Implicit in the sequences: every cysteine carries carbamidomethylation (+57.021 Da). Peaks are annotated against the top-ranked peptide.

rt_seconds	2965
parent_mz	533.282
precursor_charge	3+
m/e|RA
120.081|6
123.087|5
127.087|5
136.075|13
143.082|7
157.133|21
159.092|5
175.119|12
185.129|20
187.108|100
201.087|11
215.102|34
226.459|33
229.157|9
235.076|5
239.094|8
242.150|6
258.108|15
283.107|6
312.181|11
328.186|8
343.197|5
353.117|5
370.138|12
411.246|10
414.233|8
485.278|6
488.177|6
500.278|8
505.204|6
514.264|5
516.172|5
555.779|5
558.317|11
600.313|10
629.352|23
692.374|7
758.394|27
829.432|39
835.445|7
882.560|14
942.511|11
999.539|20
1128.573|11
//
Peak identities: 175.12 y1+, 312.18 y2+, 411.25 y3+, 558.32 y4+, 629.35 y5+, 758.39 y6+, 829.43 y7+, 942.51 y8+, 999.54 y9+, 500.28 y9++, 1128.57 y10+, 600.31 y11++, 692.37 y13++, 215.10 b2+, 328.19 b3+, 187.11 a2+, 143.08 int AA, 157.13 int LA-CO, 185.13 int LA, 201.09 int AE, 242.15 int GLA, 258.11 int AEG, 120.08 F immonium
Hits:
- DVLAAEGLAEAFVHR (99%)
Calculated mass: 1596.8260 Da
Bond coverage: 13 of 14
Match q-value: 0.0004
Residues whose order the peaks leave open: D1-V2

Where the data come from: Conditions of this sample: organism: Mycobacterium smegmatis; material: cell lysate immunoprecipitate; treatment: anti-FLAG pull-down; time: 12 h growth. The proteins underwent trypsin digestion. Peptides were fragmented with HCD and the spectra were recorded on orbitrap.